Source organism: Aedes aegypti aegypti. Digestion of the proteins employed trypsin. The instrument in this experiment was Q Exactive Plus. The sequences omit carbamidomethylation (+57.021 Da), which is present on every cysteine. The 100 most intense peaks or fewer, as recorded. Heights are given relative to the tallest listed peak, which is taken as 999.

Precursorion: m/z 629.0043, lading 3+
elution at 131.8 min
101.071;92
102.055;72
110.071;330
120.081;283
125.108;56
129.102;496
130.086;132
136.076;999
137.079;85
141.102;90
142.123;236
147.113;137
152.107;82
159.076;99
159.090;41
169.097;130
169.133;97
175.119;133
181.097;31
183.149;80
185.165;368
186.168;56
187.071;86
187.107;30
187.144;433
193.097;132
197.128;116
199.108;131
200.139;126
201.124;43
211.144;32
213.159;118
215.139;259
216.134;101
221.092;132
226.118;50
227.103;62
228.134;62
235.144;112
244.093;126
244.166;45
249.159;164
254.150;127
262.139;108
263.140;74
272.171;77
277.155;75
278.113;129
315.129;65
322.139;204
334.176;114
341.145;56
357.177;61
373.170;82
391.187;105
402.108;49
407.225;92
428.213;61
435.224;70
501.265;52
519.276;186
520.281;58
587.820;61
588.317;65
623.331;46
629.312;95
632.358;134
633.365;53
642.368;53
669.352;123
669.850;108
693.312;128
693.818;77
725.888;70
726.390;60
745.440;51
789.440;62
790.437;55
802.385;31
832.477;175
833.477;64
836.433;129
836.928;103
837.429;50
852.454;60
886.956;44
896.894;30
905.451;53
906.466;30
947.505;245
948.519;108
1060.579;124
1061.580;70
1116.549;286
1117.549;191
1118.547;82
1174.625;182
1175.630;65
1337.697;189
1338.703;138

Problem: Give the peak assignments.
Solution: 136.076 -> imm Y | 129.102 -> y1-H2O | 187.144 -> a2 | 215.139 -> b2 | 947.505 -> y8 | 322.139 -> int(TGY) | 1337.697 -> y11 | 519.276 -> y4 | 1174.625 -> y10 | 832.477 -> y7 | 1338.703 -> y11 13C | 147.113 -> y1 | 632.358 -> y5 | 130.086 -> y1-NH3 | 254.150 -> b3-H2O | 1060.579 -> y9 | 669.352 -> y11++ | 197.128 -> b2-H2O | 334.176 -> int(GYI) | 262.139 -> y2 | 669.850 -> y11++ 13C | 391.187 -> y3 | 137.079 -> imm Y 13C | 373.170 -> y3-H2O | 102.055 -> imm E | 435.224 -> b4 | 725.888 -> y12++ | 1061.580 -> y9 13C | 1175.630 -> y10 13C | 588.317 -> y10++ 13C | 833.477 -> y7 13C | 587.820 -> y10++ | 726.390 -> y12++ 13C | 520.281 -> y4 13C | 633.365 -> y5 13C | 501.265 -> y4-H2O | 745.440 -> y6 | 623.331 -> parent-NH3+++ | 244.166 -> a3

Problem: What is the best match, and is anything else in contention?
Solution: LTGYIYNLDSIIKEDK [near certain]

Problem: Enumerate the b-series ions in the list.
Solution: b2 and b4.

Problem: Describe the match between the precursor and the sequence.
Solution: Theory gives m/z 629.0033; the error is then +1.6 ppm.

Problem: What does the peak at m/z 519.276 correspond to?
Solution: Peak at m/z 519.276, assigned y4: the last 4 residues (KEDK), charge 1+.